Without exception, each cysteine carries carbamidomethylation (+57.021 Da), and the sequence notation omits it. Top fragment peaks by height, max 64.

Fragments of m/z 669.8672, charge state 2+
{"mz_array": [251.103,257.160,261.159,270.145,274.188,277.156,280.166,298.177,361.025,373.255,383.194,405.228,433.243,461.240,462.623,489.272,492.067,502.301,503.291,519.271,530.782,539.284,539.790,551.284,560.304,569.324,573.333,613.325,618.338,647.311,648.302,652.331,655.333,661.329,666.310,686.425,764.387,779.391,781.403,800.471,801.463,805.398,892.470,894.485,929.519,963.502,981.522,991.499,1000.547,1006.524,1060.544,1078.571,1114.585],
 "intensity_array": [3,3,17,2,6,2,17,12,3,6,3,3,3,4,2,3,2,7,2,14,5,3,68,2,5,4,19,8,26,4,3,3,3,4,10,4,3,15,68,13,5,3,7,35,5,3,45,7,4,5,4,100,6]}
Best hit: IFPSIYVNMVR
Probability: 99%
Calculated mass: 1337.7166 Da
Error: +2.4 ppm
Matched intensity: 72%
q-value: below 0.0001
Measured neutral mass: 1337.720 Da
Order not shown by the fragments: V10-R11
Peaks accounted for: 1078.571 = y9, 539.790 = y9++, 781.403 = y6, 981.522 = y8, 894.485 = y7, 618.338 = y5, 280.166 = PSI-H2O internal, 261.159 = b2, 519.271 = y4, 298.177 = PSI internal, 613.325 = y10++, 274.188 = y2, 530.782 = y9-H2O++, 560.304 = PSIYV internal, 461.240 = PSIY internal, 963.502 = y8-H2O, 257.160 = y2-NH3, 405.228 = y3, 277.156 = IY internal
Looks chimeric with: KTSYADILNAENLAEVVR, charge 3, m/z 669.36; its peaks: 373.255 = y3, 502.301 = y4, 551.284 = b5, 573.333 = y5, 666.310 = b6, 686.425 = y6, 779.391 = b7, 1000.547 = y9, 1006.524 = b9, 1114.585 = y10

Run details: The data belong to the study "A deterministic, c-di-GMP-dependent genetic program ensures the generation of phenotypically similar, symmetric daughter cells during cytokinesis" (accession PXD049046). The sample under study is from Myxococcus xanthus. The study asks how the diguanylate cyclase DmxA is recruited to the cell division site in Myxococcus xanthus and how its cytokinesis-timed c-di-GMP burst yields phenotypically similar daughter cells. Proximity labelling with miniTurbo-tagged baits (DmxA, FtsK) versus an sfGFP-miniTurbo control was used in cephalexin-treated cells to find divisome partners. The sample: material: cells; treatment: biotin 100 µM and cephalexin 35 µg/ml; time: 4 h; medium: 1% CTT liquid medium; extract: streptavidin enrichment of biotinylated proteins, on-bead tryptic digest. The digest was prepared with trypsin. Data were collected with HCD fragmentation on Orbitrap Exploris 480.